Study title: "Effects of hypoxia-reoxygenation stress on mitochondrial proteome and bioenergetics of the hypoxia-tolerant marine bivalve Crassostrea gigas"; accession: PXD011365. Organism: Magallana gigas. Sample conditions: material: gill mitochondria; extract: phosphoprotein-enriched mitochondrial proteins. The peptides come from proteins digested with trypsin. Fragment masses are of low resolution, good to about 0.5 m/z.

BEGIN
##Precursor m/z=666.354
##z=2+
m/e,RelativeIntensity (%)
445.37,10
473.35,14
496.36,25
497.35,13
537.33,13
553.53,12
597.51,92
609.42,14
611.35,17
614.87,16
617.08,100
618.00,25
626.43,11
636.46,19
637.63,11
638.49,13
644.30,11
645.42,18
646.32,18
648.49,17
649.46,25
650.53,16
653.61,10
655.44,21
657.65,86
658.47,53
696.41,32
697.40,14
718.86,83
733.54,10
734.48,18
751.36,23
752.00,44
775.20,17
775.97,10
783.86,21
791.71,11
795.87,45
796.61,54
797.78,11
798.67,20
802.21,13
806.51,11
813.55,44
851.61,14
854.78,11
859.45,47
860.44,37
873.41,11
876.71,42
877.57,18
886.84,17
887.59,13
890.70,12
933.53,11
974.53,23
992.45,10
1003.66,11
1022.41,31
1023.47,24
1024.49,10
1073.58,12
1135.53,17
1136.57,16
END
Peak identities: a4 (445.37) | b4 (473.35) | y4 (496.36) | y5 (609.42) | y10 2+ (617.08) | b5 (636.46) | p-H2O 2+ (657.65) | y6 (696.41) | y6 iso1 (697.40) | y7 (859.45) | y8 (1022.41) | y8 iso1 (1023.47) | y9 (1135.53)
Peptide matches:
- VPLYYSLYTGR (prob. 0.99)
Modified residues: none
Monoisotopic mass: 1330.6921 Da
Bond coverage: 7 of 10
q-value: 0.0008
Order not shown by the fragments: Y8-R11